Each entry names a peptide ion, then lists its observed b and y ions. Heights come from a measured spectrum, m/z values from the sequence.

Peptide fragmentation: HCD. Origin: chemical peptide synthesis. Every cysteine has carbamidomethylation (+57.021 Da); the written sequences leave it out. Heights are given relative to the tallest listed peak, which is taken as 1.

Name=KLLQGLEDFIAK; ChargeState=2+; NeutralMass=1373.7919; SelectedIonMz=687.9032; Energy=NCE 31
Product m/z	height	Ion
147.113	1.000	y1
218.150	0.508	y2
242.186	0.160	b2
478.302	0.212	y4
483.329	0.132	b4
567.314	0.091	y10(2+)
593.329	0.174	y5
892.477	0.559	y8
897.504	0.244	b8
1020.536	0.134	y9
1044.572	0.267	b9
1133.620	0.411	y10
1157.656	0.179	b10
1246.704	0.157	y11
$$$$

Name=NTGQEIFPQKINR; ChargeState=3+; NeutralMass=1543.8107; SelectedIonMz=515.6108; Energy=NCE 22
Product m/z	height	Ion
175.119	0.007	y1
216.098	0.205	b2
265.674	0.006	y4(2+)
273.119	0.006	b3
289.162	0.007	y2
378.230	0.097	y6(2+)
401.178	0.015	b4
402.246	0.008	y3
451.764	0.121	y7(2+)
508.306	0.116	y8(2+)
530.221	0.012	b5
530.341	0.010	y4
572.827	0.176	y9(2+)
628.835	0.030	b11(2+)
636.857	0.120	y10(2+)
643.305	0.008	b6
665.367	1.000	y11(2+)
715.891	0.092	y12(2+)
755.452	0.068	y6
790.373	0.005	b7
902.521	0.023	y7
$$$$

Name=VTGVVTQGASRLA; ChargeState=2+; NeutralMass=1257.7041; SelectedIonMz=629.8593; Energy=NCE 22
Product m/z	height	Ion
201.123	0.266	b2
203.139	0.122	y2
258.145	0.132	b3
351.698	0.006	y7(2+)
357.213	0.696	b4
359.240	0.088	y3
402.222	0.033	y8(2+)
446.272	0.180	y4
451.756	0.044	y9(2+)
456.282	0.383	b5
501.291	0.018	y10(2+)
517.309	0.087	y5
528.793	1.000	b11(2+)
529.801	0.129	y11(2+)
557.329	0.070	b6
574.331	0.524	y6
580.325	0.158	y12(2+)
585.336	0.536	b12(2+)
685.388	0.152	b7
702.389	0.243	y7
742.409	0.032	b8
803.437	0.636	y8
813.446	0.069	b9
900.479	0.021	b10
902.505	0.540	y9
1001.574	0.028	y10
1056.580	0.080	b11
1058.595	0.187	y11
1159.643	0.018	y12
$$$$

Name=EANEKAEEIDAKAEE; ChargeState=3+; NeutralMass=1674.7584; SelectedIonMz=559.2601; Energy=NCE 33
Product m/z	height	Ion
148.060	0.283	y1
201.087	0.255	b2
274.140	0.005	y5(2+)
277.103	0.030	y2
286.637	0.011	b5(2+)
315.130	0.033	b3
322.156	0.003	b6(2+)
331.653	0.030	y6(2+)
348.140	0.052	y3
386.677	0.008	b7(2+)
388.195	0.075	y7(2+)
444.173	0.020	b4
451.199	0.012	b8(2+)
452.717	0.003	y8(2+)
476.235	0.289	y4
547.272	0.471	y5
565.254	0.005	b10(2+)
572.267	0.044	b5
616.804	0.086	y11(2+)
643.305	0.036	b6
662.299	1.000	y6
664.820	0.020	b12(2+)
681.325	0.034	y12(2+)
700.339	0.020	b13(2+)
738.347	0.112	y13(2+)
764.860	0.010	b14(2+)
772.347	0.058	b7
773.865	0.036	y14(2+)
775.383	0.166	y7
901.390	0.117	b8
904.426	0.054	y8
1014.474	0.005	b9
1033.468	0.024	y9
1104.505	0.035	y10
1129.501	0.004	b10
1200.538	0.008	b11
1232.600	0.005	y11
$$$$